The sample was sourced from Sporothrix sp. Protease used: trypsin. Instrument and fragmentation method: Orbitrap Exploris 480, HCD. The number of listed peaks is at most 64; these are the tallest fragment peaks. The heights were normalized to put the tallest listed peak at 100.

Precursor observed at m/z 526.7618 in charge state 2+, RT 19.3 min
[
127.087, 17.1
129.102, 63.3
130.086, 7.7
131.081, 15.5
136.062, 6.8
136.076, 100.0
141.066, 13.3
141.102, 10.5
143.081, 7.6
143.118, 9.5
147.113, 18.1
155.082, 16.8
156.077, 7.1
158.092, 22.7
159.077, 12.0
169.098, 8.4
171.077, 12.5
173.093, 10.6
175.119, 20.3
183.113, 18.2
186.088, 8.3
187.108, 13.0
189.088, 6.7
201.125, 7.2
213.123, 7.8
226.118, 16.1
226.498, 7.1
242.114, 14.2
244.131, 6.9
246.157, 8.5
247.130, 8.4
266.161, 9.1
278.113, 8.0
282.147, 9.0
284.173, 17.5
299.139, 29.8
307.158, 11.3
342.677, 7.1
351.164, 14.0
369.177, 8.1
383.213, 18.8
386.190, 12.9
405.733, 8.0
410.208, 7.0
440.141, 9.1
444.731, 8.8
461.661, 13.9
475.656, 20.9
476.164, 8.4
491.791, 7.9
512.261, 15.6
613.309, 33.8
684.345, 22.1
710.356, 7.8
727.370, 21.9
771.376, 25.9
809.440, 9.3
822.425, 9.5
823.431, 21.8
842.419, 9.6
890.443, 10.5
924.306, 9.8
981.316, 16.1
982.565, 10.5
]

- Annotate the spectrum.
  158.092 [y1-NH3] | 175.119 [y1] | 183.113 [a2] | 246.157 [y2] | 282.147 [b3] | 307.158 [y5²⁺] | 342.677 [y6²⁺] | 351.164 [b4-H2O] | 369.177 [b4] | 383.213 [y3] | 386.190 [y7²⁺] | 512.261 [y4] | 613.309 [y5] | 684.345 [y6] | 771.376 [y7] | 842.419 [y8]

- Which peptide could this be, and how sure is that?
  {"[-17.0265]-QVASATEHAR": "99%"}

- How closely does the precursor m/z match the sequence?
  That is an error of +4.2 ppm, since the calculated m/z is 526.7596.

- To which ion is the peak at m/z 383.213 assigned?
  m/z 383.213: y3, the last 3 residues (HAR), charge 1+.

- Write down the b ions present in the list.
  b3 and b4.

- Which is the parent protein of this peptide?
  t-SNARE coiled-coil homology domain-containing protein (SEUCBS140593_006099, A0ABP0C2E8, Sporothrix eucalyptigena), residues 274 to 283.